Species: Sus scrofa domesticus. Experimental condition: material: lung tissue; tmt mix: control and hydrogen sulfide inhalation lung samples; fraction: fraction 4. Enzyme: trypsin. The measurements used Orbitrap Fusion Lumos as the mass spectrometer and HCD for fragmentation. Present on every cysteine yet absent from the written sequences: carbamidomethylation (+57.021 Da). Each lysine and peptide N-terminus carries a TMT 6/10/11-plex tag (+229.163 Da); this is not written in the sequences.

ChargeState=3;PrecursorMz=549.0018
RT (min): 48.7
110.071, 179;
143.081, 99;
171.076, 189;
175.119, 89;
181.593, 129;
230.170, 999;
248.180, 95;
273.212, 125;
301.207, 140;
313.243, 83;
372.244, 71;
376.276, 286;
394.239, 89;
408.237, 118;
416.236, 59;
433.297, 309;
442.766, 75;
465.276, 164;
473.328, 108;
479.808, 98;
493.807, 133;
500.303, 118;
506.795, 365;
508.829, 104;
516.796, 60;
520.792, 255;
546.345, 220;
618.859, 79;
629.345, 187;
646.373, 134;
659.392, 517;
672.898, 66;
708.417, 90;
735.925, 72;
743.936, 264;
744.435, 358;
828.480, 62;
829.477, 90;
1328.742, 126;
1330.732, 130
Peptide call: AAQEKPEGK [near certain, 99%]
Mods: only the fixed ones; Precursor mass error: +1.3 ppm; Intensity explained: 44%; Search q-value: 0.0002; Order not fixed by the main ion series: P6-E7
Fragment matches: 230.170 = cleaved tag; 659.392 = y4; 433.297 = y2; 376.276 = y1; 629.345 = b4; 301.207 = b1; 493.807 = b5 2+; 273.212 = a1; 500.303 = b3; 508.829 = y5 2+; 372.244 = b2; 672.898 = y8 2+